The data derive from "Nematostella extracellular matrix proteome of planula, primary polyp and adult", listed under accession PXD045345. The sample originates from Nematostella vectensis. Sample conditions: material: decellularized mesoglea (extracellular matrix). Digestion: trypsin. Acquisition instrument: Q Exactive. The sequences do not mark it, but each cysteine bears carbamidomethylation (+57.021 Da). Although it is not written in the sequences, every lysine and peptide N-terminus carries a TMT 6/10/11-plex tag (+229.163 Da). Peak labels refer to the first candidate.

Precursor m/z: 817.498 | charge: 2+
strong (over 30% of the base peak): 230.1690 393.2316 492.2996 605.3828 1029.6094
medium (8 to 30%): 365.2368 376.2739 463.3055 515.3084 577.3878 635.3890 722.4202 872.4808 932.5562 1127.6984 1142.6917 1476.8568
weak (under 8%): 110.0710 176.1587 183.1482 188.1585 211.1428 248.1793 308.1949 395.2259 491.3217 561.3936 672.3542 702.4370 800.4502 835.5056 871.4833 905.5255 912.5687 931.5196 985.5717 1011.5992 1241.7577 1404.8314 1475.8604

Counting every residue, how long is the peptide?
Residues: 11.

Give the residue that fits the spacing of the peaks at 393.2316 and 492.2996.
Peak-to-peak difference 99.0680; matches valine (V), residue mass 99.0684.

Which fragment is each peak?
376.27  y1 +K
463.31  y2 +S
635.39  y4 +AT
722.42  y5 +S
835.51  y6 +I
932.56  y7 +P
1029.61  y8 +P
515.31  y8^2+
1142.69  y9 +L
1241.76  y10 +V
393.23  b1 +Y
492.30  b2 +V
605.38  b3 +L
702.44  b4 +P
912.57  b6 +PI
1011.60  y8-18
365.24  a1
577.39  a3
183.15  internal LP-28
211.14  internal LP
308.19  internal LPP
395.23  internal PPIS
230.17  tag ion

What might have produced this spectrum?
YVLPPISATSK (confident, 99%)